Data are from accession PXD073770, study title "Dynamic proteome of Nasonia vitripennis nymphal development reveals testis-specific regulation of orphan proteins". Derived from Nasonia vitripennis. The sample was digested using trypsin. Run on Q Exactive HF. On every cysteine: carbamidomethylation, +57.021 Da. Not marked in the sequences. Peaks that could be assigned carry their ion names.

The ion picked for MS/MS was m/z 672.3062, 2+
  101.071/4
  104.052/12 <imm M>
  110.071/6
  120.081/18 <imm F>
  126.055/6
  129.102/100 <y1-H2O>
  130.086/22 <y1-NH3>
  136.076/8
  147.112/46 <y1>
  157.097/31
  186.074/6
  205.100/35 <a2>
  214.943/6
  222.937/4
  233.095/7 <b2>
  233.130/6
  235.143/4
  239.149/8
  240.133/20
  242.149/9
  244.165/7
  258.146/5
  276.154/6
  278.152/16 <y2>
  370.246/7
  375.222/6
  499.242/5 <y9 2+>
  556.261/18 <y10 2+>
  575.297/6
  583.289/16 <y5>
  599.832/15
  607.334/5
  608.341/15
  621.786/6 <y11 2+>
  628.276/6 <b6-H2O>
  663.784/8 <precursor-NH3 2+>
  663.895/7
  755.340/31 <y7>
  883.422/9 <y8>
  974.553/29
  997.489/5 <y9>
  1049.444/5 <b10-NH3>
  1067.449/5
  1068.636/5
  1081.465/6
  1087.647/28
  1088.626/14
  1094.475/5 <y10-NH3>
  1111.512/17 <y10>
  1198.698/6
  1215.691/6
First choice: TMNNKGDGTFMK 0.99
Bonds covered: 8 of 11
Source protein: Fatty acid desaturase domain-containing protein (100114730, A0A7M7T994)
Location: 326-337
Species: Nasonia vitripennis
Observed mass: 1342.598 Da
Order not fixed by the main ion series: G6-D7, G8-F10
Probably mixed in: KQISALKAEVEK (2+), giving 276.154 = y2, 370.246 = b3, 375.222 = y3, 974.553 = y9, 1068.636 = b10, 1215.691 = y11